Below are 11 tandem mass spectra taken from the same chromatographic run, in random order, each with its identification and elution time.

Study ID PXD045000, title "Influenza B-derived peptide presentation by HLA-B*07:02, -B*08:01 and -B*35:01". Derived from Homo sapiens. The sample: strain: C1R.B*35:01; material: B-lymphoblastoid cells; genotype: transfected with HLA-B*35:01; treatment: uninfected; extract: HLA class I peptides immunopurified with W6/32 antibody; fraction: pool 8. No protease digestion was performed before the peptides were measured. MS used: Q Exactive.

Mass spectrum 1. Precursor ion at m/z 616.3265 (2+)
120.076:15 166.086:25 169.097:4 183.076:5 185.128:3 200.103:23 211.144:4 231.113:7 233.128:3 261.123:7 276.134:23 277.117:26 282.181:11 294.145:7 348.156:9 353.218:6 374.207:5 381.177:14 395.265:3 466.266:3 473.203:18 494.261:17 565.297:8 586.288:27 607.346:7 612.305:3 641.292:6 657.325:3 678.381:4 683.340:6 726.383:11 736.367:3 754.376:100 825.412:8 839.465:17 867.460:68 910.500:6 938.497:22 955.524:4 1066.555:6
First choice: LPYPDPAIAQF (prob. 0.98)
Assigned peaks:
166.086 → y1
169.097 → internal-PA
185.128 → internal-AI
200.103 → internal-AQ
211.144 → b2
233.128 → internal-PY-CO
261.123 → internal-PY
276.134 → y2-H2O
277.117 → y2-NH3
282.181 → internal-PAI
294.145 → y2
348.156 → y3-NH3
353.218 → internal-PAIA
374.207 → b3
381.177 → internal-PDPA
473.203 → internal-PYPD
494.261 → internal-PDPAI
565.297 → internal-PDPAIA
586.288 → b5
641.292 → internal-PYPDPA
683.340 → b6
726.383 → a7
736.367 → b7-H2O
754.376 → b7
839.465 → a8
867.460 → b8
910.500 → a9
938.497 → b9
1066.555 → b10
Recorded at 72.3 min

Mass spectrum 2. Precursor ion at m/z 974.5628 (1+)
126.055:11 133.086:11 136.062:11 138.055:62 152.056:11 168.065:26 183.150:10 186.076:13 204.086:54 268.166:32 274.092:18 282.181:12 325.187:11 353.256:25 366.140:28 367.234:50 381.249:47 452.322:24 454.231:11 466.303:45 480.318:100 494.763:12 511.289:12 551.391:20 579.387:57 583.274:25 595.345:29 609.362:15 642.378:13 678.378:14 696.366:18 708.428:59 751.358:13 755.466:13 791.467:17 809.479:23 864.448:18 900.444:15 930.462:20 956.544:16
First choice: LPAVVVETF (prob. 0.99)
Assigned peaks:
183.150 → a2
268.166 → internal-PAV
282.181 → b3
353.256 → a4
367.234 → internal-PAVV
381.249 → b4
452.322 → a5
466.303 → internal-PAVVV
480.318 → b5
551.391 → a6
579.387 → b6
595.345 → internal-PAVVVE
708.428 → b7
791.467 → b8-H2O
809.479 → b8
956.544 → parent-H2O
Recorded at 69.2 min

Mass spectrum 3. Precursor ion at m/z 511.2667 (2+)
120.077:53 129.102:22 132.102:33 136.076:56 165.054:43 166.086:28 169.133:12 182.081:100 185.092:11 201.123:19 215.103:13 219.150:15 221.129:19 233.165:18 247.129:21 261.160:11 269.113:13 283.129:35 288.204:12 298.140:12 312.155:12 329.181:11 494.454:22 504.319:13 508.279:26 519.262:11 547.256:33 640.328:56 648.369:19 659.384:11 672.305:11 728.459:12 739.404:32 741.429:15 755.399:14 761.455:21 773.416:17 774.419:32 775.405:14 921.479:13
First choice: DPVTLNVTY (prob. 0.98)
Assigned peaks:
136.076 → imm(Y)
182.081 → y1
185.092 → a2
283.129 → y2
312.155 → b3
329.181 → internal-TLN
508.279 → b5-H2O
640.328 → b6
739.404 → b7
Recorded at 62.9 min

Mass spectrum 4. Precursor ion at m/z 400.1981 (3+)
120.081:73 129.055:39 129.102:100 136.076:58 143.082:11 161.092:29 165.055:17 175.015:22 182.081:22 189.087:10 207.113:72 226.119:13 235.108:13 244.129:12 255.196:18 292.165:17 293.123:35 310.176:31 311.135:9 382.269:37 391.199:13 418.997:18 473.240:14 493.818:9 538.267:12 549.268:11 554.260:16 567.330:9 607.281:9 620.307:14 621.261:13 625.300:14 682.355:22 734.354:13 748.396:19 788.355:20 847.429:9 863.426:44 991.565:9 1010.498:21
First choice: TSFDKFYKY (prob. 0.99)
Assigned peaks:
120.081 → imm(F)
136.076 → imm(Y)
161.092 → a2
182.081 → y1
189.087 → b2
292.165 → y2-H2O
310.176 → y2
391.199 → internal-FDK
473.240 → y3
538.267 → internal-FDKF
549.268 → y8 2+
554.260 → internal-DKFY
567.330 → internal-KFYK
620.307 → y4
748.396 → y5
863.426 → y6
1010.498 → y7
Recorded at 40.7 min

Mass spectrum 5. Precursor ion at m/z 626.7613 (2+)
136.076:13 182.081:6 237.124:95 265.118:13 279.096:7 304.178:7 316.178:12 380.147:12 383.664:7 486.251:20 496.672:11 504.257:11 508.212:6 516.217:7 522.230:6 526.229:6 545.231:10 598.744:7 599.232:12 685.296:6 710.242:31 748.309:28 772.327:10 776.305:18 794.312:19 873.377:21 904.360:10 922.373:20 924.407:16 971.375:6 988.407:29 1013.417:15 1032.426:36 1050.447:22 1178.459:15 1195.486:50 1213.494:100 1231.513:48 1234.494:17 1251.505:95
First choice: TYDTSYNNKM[Oxidation] (prob. 0.99)
Assigned peaks:
136.076 → imm(Y)
237.124 → a2
265.118 → b2
380.147 → b3
522.230 → y4
685.296 → y5
772.327 → y6
873.377 → y7
924.407 → y8-CH4SO
971.375 → y8-NH3
988.407 → y8
Recorded at 22.4 min

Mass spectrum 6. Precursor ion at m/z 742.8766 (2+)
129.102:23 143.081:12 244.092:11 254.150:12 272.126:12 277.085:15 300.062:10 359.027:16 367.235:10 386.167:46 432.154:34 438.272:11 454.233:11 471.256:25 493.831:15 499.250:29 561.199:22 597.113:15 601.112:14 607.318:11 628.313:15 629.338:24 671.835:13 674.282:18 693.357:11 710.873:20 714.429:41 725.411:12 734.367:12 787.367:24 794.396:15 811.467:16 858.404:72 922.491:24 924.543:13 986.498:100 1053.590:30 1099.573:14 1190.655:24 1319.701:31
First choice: AAENIKALIEHEM[Oxidation] (prob. 0.99)
Assigned peaks:
143.081 → b2
244.092 → internal-EN
272.126 → b3
277.085 → y2-H2O
386.167 → b4
432.154 → y3
471.256 → a5
499.250 → b5
561.199 → y4
607.318 → y10 2+
671.835 → y11 2+
674.282 → y5
710.873 → parent-CH4SO 2+
734.367 → parent-NH3 2+
787.367 → y6
811.467 → b8
858.404 → y7
924.543 → b9
986.498 → y8
1053.590 → b10
1099.573 → y9
1190.655 → b11
1319.701 → b12
Recorded at 41.7 min

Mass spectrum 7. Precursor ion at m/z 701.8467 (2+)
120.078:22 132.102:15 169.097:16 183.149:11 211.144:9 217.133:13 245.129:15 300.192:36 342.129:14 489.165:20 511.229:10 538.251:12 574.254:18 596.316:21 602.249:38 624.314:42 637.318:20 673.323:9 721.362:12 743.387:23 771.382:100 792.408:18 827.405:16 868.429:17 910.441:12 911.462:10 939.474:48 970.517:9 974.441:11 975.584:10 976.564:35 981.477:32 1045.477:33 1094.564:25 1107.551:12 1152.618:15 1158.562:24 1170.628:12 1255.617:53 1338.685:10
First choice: FPLAM[Oxidation]NYLDRF (prob. 0.99)
Assigned peaks:
217.133 → a2
245.129 → b2
827.405 → y6
910.441 → y7-CH4SO
974.441 → y7
981.477 → y8-CH4SO
1045.477 → y8
1094.564 → y9-CH4SO
1158.562 → y9
1255.617 → y10
Recorded at 64.0 min

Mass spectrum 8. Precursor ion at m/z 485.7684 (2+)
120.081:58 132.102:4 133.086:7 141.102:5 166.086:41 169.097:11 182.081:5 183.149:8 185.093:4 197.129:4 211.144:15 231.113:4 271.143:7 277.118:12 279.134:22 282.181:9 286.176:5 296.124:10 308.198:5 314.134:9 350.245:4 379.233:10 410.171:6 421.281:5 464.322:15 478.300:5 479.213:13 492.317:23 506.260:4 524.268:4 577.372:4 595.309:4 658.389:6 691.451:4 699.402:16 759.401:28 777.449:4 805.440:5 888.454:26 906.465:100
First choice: APLPLPSEF (prob. 0.99)
Assigned peaks:
120.081 → imm(F)
141.102 → a2
166.086 → y1
169.097 → b2
277.118 → y2-H2O
282.181 → b3
296.124 → internal-PSE-H2O
308.198 → internal-PLP
314.134 → internal-PSE
379.233 → b4
421.281 → internal-PLPL
464.322 → a5
479.213 → y4
492.317 → b5
524.268 → internal-PLPSE
658.389 → b7-H2O
777.449 → a8
805.440 → b8
Recorded at 70.9 min

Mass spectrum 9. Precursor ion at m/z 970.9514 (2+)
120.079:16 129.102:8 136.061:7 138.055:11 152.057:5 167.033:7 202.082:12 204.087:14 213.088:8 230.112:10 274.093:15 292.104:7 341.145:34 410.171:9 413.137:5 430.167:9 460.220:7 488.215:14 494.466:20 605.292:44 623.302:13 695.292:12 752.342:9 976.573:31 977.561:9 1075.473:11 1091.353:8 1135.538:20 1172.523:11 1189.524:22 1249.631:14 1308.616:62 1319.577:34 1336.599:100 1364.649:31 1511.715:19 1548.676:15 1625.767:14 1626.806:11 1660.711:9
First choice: NSNNFDLNRNFPDQFV (prob. 0.99)
Assigned peaks:
120.079 → imm(F)
202.082 → b2
213.088 → internal-PD
341.145 → internal-PDQ
413.137 → b4-NH3
430.167 → b4
488.215 → internal-FPDQ
605.292 → y5
1189.524 → b10
1249.631 → y10
1319.577 → b11-NH3
1336.599 → b11
1364.649 → y11
1511.715 → y12
1548.676 → b13
1625.767 → y13
Recorded at 62.4 min

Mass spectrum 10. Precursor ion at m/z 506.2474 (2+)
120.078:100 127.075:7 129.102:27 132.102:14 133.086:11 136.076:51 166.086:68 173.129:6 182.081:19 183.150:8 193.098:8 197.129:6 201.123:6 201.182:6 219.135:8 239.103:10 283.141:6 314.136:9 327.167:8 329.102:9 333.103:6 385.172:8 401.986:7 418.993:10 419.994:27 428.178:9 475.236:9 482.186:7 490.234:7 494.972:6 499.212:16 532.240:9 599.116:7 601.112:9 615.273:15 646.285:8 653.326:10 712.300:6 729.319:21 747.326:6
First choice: NPTDAFTVF (prob. 0.99)
Assigned peaks:
166.086 → y1
314.136 → internal-PTD
385.172 → internal-PTDA
428.178 → b4
482.186 → b5-NH3
499.212 → b5
532.240 → internal-PTDAF
646.285 → b6
729.319 → b7-H2O
747.326 → b7
Recorded at 73.4 min

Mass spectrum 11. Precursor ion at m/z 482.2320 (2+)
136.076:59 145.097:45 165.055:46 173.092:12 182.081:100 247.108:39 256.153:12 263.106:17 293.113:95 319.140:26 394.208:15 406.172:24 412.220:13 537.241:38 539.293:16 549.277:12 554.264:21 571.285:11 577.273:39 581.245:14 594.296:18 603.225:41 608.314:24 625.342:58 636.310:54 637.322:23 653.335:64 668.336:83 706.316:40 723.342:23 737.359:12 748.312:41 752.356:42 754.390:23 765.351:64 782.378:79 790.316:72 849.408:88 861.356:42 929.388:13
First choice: NPDRAVEY (prob. 0.99)
Assigned peaks:
136.076 → imm(Y)
182.081 → y1
293.113 → y2-H2O
537.241 → b5-NH3
539.293 → internal-PDRAV
554.264 → b5
625.342 → a6
636.310 → b6-NH3
653.335 → b6
668.336 → internal-PDRAVE
752.356 → y6
765.351 → b7-NH3
782.378 → b7
849.408 → y7
Recorded at 25.3 min